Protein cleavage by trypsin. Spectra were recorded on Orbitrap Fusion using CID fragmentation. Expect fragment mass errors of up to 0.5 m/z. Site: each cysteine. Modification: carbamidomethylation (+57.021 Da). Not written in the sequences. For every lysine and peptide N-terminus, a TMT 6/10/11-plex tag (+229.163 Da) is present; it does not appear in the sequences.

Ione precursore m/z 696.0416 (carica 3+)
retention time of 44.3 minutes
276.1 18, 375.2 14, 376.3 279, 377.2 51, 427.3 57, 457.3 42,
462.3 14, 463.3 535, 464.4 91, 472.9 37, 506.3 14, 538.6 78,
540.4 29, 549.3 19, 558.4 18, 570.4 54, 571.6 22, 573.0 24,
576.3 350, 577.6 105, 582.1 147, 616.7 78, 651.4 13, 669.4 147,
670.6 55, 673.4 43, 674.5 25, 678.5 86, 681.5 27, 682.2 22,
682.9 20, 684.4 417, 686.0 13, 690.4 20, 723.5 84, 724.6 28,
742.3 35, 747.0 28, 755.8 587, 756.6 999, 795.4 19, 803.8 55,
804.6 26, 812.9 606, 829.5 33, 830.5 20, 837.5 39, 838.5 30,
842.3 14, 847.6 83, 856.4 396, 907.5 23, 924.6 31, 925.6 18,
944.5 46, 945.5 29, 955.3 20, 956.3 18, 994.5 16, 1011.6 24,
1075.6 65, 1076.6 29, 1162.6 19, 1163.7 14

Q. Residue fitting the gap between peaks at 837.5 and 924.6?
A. Taking the difference yields 87.1, in agreement with serine (S), residue mass 87.0.

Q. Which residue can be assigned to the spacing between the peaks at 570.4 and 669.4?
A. The interval measures 99.0 and matches valine (V), residue mass 99.1.

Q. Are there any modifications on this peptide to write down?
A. No, none.

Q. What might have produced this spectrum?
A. GAVLVCDMSSNFLSK
Certainty: 0.99

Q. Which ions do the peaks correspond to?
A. 376.3 y1; 463.3 y2; 576.3 y3; 723.5 y4; 837.5 y5; 924.6 y6; 1011.6 y7; 457.3 b3; 570.4 b4; 669.4 b5; 829.5 b6; 944.5 b7; 472.9 b7++; 1075.6 b8; 1162.6 b9; 582.1 b9++; 755.8 b12++; 812.9 b13++; 856.4 b14++; 907.5 y6-NH3; 673.4 b11-H2O++; 747.0 b12-H2O++; 377.2 y1 iso1; 464.4 y2 iso1; 571.6 b4 iso1; 670.6 b5 iso1; 724.6 y4 iso1; 830.5 b6 iso1; 925.6 y6 iso1; 945.5 b7 iso1; 1076.6 b8 iso1; 1163.7 b9 iso1

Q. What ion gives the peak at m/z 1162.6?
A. The signal at m/z 1162.6 corresponds to b9, namely the first 9 residues (GAVLVCDMS), charge 1+.

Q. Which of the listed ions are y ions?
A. y1, y2, y3, y4, y5, y6 and y7.

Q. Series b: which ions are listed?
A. b3, b4, b5, b6, b7, b8, b9, b12, b13 and b14.

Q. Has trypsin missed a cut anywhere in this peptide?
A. No.